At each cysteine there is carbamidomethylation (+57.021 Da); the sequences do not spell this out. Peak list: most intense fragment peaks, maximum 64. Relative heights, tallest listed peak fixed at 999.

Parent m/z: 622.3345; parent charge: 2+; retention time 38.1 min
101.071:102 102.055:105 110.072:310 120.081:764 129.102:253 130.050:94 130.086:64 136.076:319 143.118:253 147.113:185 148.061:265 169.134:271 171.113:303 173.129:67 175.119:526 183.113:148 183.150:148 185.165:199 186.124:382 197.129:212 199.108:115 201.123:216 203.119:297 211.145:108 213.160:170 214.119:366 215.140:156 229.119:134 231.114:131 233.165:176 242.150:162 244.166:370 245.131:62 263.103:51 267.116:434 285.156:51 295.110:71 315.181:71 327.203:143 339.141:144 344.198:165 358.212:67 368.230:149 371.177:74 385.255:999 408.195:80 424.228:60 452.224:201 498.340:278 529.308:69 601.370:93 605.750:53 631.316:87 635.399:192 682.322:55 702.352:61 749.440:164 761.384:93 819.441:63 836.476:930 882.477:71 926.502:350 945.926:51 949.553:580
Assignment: M(ox)FLSNHIPLR
Confidence: 0.99
Could also be: none in contention
Mods: oxidation on M1; Monoisotopic mass: 1242.6543 Da; Precursor error: +0.1 ppm; Cleavages seen: 7 of 9; Protein's organism: Mus musculus; Measured neutral mass: 1242.654 Da; Residues whose order the peaks leave open: M1-F2, P8-L9
Ions assigned:
- immonium H, 110.072
- immonium F, 120.081
- LS-CO internal, 173.129
- y1, 175.119
- LS-H2O internal, 183.113
- IP-CO internal, 183.150
- LS internal, 201.123
- IP internal, 211.145
- b2-CH4SO, 231.114
- a2, 267.116
- b2, 295.110
- SNH internal, 339.141
- b3-CH4SO, 344.198
- y3-NH3, 368.230
- y3, 385.255
- b3, 408.195
- LSNH internal, 452.224
- y4, 498.340
- y5, 635.399
- y6, 749.440
- y7-NH3, 819.441
- y7, 836.476
- y8, 949.553

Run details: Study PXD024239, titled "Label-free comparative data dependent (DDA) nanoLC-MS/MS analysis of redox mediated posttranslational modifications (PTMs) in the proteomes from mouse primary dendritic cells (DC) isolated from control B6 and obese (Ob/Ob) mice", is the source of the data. Species: Mus musculus. The study asks whether obesity and type 2 diabetes-like metabolic conditions increase glycation, glycoxidation and carbonylation of proteins in antigen presenting cells. Dendritic cells were isolated from leptin-deficient Ob/Ob mice and age-matched C57BL/6 controls in biological triplicates, and label-free bottom-up proteomics mapped redox-mediated post-translational modifications. The proteins had been digested by trypsin. Instrument used: Q Exactive HF.